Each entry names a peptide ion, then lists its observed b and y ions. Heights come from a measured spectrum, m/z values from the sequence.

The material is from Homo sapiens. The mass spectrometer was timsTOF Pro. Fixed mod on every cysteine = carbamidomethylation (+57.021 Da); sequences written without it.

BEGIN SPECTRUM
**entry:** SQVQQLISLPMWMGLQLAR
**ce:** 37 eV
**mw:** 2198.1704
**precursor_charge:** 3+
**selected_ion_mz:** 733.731
- 315.166;68 <b3>
- 359.240;51 <y3>
- 443.225;35 <b4>
- 487.299;43 <y4>
- 571.283;56 <b5>
- 600.383;35 <y5>
- 601.812;91 <y10^2>
- 657.404;100 <y6>
- 684.367;49 <b6>
- 788.445;100 <y7>
- 797.452;49 <b7>
- 884.484;51 <b8>
- 974.524;68 <y8>
- 997.568;42 <b9>
- 1094.620;16 <b10>
- 1105.565;33 <y9>
- 1202.617;16 <y10>
END SPECTRUM

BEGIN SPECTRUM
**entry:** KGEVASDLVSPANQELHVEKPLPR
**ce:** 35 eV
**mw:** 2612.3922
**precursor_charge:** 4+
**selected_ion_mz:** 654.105
- 400.711;53 <b8^2>
- 482.309;20 <y4>
- 488.290;34 <y8^2>
- 609.354;36 <y10^2>
- 687.331;30 <b7>
- 739.446;39 <y6>
- 800.415;38 <b8>
- 814.449;44 <y14^2>
- 838.515;37 <y7>
- 857.965;100 <y15^2>
- 899.483;43 <b9>
- 975.573;18 <y8>
- 986.515;12 <b10>
END SPECTRUM

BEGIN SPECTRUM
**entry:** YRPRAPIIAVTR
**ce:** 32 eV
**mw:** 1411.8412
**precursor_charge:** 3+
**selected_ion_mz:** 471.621
- 320.172;28 <b2>
- 375.235;55 <y3>
- 417.224;51 <b3>
- 446.272;44 <y4>
- 484.295;76 <b8^2>
- 547.346;85 <y10^2>
- 559.356;100 <y5>
- 573.326;57 <b4>
- 672.440;87 <y6>
- 769.493;68 <y7>
- 996.631;6 <y9>
END SPECTRUM

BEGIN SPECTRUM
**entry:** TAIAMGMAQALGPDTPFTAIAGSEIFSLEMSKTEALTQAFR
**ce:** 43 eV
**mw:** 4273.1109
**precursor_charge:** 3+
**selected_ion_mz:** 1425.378
- 311.669;14 <y5^2>
- 545.275;86 <b6>
- 676.316;73 <b7>
- 747.353;68 <b8>
- 756.380;97 <y13^2>
- 875.411;94 <b9>
- 946.448;32 <b10>
- 1059.533;79 <b11>
- 1116.554;100 <b12>
- 1215.123;14 <y22^2>
END SPECTRUM

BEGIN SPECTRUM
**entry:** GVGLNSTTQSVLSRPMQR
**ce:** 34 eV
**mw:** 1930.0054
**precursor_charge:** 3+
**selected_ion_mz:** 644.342
- 531.271;19 <y4>
- 537.298;72 <y9^2>
- 601.327;49 <y10^2>
- 651.851;50 <y11^2>
- 702.375;100 <y12^2>
- 745.891;67 <y13^2>
- 802.912;43 <y14^2>
- 887.488;61 <y7>
- 887.965;74 <y16^2>
END SPECTRUM

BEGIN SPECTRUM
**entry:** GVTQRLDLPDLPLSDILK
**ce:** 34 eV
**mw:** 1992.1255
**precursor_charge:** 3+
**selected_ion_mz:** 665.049
- 385.711;58 <b7^2>
- 393.242;100 <y7^2>
- 488.308;56 <y4>
- 542.305;56 <b5>
- 555.824;78 <y10^2>
- 575.340;54 <y5>
- 612.366;44 <y11^2>
- 688.424;62 <y6>
- 770.416;82 <b7>
- 785.477;78 <y7>
- 883.500;72 <b8>
- 898.561;84 <y8>
- 919.025;40 <y16^2>
- 1013.588;28 <y9>
- 1095.579;26 <b10>
- 1110.641;36 <y10>
- 1208.663;15 <b11>
END SPECTRUM

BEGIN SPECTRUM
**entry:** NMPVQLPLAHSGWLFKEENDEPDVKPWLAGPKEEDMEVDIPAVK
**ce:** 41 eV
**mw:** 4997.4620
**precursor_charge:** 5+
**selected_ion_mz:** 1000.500
- 246.091;67 <b2>
- 527.355;95 <y5>
- 642.382;100 <y6>
- 683.354;48 <b6>
- 741.451;61 <y7>
- 893.491;17 <b8>
- 910.487;68 <b16^2>
- 1116.561;17 <y10>
END SPECTRUM

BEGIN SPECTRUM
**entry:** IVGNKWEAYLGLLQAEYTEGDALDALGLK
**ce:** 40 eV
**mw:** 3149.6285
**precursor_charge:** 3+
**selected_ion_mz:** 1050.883
- 317.218;61 <y3>
- 384.224;55 <b4>
- 430.302;49 <y4>
- 501.340;79 <y5>
- 512.319;55 <b5>
- 587.816;31 <b10^2>
- 616.327;19 <b11^2>
- 616.366;35 <y6>
- 672.869;52 <b12^2>
- 683.348;47 <y13^2>
- 698.398;7 <b6>
- 729.411;95 <b13^2>
- 729.451;38 <y7>
- 747.870;65 <y14^2>
- 783.388;64 <y15^2>
- 793.440;69 <b14^2>
- 800.488;52 <y8>
- 827.441;30 <b7>
- 828.959;69 <b15^2>
- 847.418;53 <y16^2>
- 893.480;35 <b16^2>
- 898.478;11 <b8>
- 903.960;35 <y17^2>
- 915.515;96 <y9>
- 972.536;100 <y10>
- 975.012;47 <b17^2>
- 989.012;66 <y19^2>
- 1025.536;45 <b18^2>
- 1045.554;66 <y20^2>
- 1061.542;18 <b9>
- 1090.057;59 <b19^2>
- 1101.579;39 <y11>
- 1118.568;65 <b20^2>
- 1174.625;15 <b10>
- 1176.081;30 <b21^2>
- 1202.626;52 <y12>
- 1211.600;25 <b22^2>
- 1231.647;45 <b11>
- 1344.731;17 <b12>
- 1365.690;48 <y13>
- 1457.815;38 <b13>
- 1494.732;20 <y14>
- 1565.769;14 <y15>
END SPECTRUM

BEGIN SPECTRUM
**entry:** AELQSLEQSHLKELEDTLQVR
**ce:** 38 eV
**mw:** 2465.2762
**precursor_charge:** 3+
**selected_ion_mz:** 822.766
- 314.171;81 <b3>
- 442.230;46 <b4>
- 515.330;63 <y4>
- 615.838;57 <y10^2>
- 740.910;50 <y12^2>
- 747.383;78 <b13^2>
- 784.426;56 <y13^2>
- 860.447;39 <y7>
- 899.447;30 <b8>
- 912.976;51 <y15^2>
- 969.518;38 <y16^2>
- 973.531;51 <y8>
- 986.479;27 <b9>
- 1013.034;91 <y17^2>
- 1077.063;100 <y18^2>
- 1133.605;46 <y19^2>
END SPECTRUM

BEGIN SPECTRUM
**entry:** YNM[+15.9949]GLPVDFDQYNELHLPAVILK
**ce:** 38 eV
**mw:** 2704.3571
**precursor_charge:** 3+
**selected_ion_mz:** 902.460
- 260.197;53 <y2>
- 278.114;37 <b2>
- 425.149;94 <b3>
- 482.170;74 <b4>
- 595.254;36 <b5>
- 640.439;100 <y6>
- 753.523;68 <y7>
- 791.376;7 <b7>
- 890.582;58 <y8>
- 958.002;45 <y16^2>
- 1033.470;55 <b17^2>
- 1053.471;77 <b9>
- 1056.062;100 <y18^2>
- 1112.604;55 <y19^2>
- 1141.115;55 <y20^2>
END SPECTRUM

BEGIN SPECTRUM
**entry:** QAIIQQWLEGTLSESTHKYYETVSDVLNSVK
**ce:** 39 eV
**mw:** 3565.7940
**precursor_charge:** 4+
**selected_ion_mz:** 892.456
- 313.187;64 <b3>
- 447.256;45 <y4>
- 560.340;44 <y5>
- 659.409;68 <y6>
- 682.388;50 <b6>
- 774.436;38 <y7>
- 861.468;90 <y8>
- 868.468;71 <b7>
- 941.981;80 <y16^2>
- 960.536;56 <y9>
- 961.984;20 <b17^2>
- 981.552;41 <b8>
- 1026.031;100 <b18^2>
- 1050.018;66 <y18^2>
- 1093.534;58 <y19^2>
- 1150.076;82 <y20^2>
- 1167.616;43 <b10>
- 1200.600;51 <y21^2>
- 1229.111;70 <y22^2>
- 1253.616;77 <b21^2>
- 1293.632;84 <y23^2>
END SPECTRUM

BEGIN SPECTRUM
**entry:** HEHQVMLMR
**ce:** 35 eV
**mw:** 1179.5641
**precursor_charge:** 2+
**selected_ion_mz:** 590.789
- 267.109;33 <b2>
- 532.226;56 <b4>
- 550.284;74 <y4>
- 649.352;50 <y5>
- 777.411;100 <y6>
- 914.470;56 <y7>
- 1043.512;44 <y8>
END SPECTRUM

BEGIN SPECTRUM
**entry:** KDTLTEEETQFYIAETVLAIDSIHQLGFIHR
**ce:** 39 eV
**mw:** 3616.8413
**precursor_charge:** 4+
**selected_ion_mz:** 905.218
- 524.246;78 <b9^2>
- 588.275;54 <b10^2>
- 629.352;57 <y5>
- 661.809;50 <b11^2>
- 718.394;67 <y12^2>
- 742.436;53 <y6>
- 753.912;52 <y13^2>
- 810.454;64 <y14^2>
- 817.394;79 <b7>
- 859.989;78 <y15^2>
- 870.494;17 <y7>
- 899.923;100 <b15^2>
- 910.513;82 <y16^2>
- 946.436;52 <b8>
- 975.034;74 <y17^2>
- 1010.552;56 <y18^2>
- 1047.484;52 <b9>
- 1067.094;63 <y19^2>
- 1148.583;95 <b20^2>
- 1148.626;63 <y20^2>
- 1175.543;51 <b10>
- 1222.160;55 <y21^2>
END SPECTRUM

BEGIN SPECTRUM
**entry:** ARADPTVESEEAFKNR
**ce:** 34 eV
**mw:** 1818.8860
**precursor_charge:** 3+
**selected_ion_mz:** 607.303
- 318.185;100 <y5^2>
- 382.706;45 <y6^2>
- 414.210;44 <b4>
- 490.743;12 <y8^2>
- 511.262;69 <b5>
- 564.325;50 <y4>
- 612.310;38 <b6>
- 635.362;56 <y5>
- 702.326;37 <b13^2>
- 711.378;37 <b7>
- 764.405;47 <y6>
- 840.421;88 <b8>
- 893.448;42 <y7>
- 927.453;32 <b9>
- 980.480;26 <y8>
- 1109.522;45 <y9>
END SPECTRUM